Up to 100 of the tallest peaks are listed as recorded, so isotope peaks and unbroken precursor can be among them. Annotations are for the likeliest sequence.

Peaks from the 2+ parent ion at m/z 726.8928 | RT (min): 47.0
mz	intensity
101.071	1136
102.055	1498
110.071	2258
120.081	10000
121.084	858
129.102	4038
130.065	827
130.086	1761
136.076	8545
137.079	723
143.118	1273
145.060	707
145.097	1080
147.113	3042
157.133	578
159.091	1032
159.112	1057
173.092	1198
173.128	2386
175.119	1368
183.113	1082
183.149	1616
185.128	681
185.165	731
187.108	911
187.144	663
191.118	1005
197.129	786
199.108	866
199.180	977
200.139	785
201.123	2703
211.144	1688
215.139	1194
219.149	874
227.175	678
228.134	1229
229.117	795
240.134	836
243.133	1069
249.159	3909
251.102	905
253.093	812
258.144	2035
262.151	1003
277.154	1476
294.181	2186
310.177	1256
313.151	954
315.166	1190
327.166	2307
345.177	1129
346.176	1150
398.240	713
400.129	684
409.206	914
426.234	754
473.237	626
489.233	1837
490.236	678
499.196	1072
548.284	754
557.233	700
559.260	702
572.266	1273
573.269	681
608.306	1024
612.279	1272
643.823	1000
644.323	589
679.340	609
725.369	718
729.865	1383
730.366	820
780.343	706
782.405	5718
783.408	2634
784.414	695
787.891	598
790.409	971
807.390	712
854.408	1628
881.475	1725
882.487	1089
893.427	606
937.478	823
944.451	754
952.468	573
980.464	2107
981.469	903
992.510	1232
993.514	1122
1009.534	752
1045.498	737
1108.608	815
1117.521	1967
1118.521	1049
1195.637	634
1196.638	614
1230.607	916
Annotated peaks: y1 at 147.11 | y2 at 294.18 | y3 at 409.21 | y4 at 572.27 | y6 at 782.41 | y7 at 881.48 | y8 at 1009.53 | y9 at 1108.61 | y10 at 1195.64 | b2 at 145.06 | b3 at 258.14 | b4 at 345.18 | y1-H2O at 129.10 | y1-NH3 at 130.09 | y2-NH3 at 277.15 | y8-NH3 at 992.51 | b3-H2O at 240.13 | b4-H2O at 327.17 | b5-H2O at 426.23 | int(SVQ) at 315.17 | int(PIYD) at 489.23 | Q immonium at 101.07 | F immonium at 120.08 | Y immonium at 136.08 | F immonium isotope at 121.08 | Y immonium isotope at 137.08 | int(PIYD) isotope at 490.24 | y4 isotope at 573.27 | y6 isotope at 783.41 | y6 2nd isotope at 784.41 | y8-NH3 isotope at 993.51 | y10 isotope at 1196.64
Ranking:
* SGLSVQVPIYDFK [99%]
Elemental formula: C68H105N15O20; Monoisotopic mass: 1451.7660 Da; Matched intensity: 47%; Backbone bonds with an ion: 10 of 12; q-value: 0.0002; Stretches of unproven order: S1-G2, P8-I9

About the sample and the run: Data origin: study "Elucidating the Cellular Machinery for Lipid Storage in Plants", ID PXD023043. The biological material was derived from Nicotiana benthamiana. The study searches for proteins that interact with lipid droplet biogenesis factors in plants. GFP-tagged Arabidopsis LDIP and SEIPIN1 (with or without co-expressed LEC2) or free GFP were transiently expressed in Nicotiana benthamiana leaves and captured on GFP-Trap beads, and co-purified proteins were identified by mass spectrometry. Sample details: material: leaf GFP affinity capture eluate; extract: GFP-Trap pull-down, in-gel trypsin digest. Digestion was done with trypsin. Acquisition was done on Q Exactive.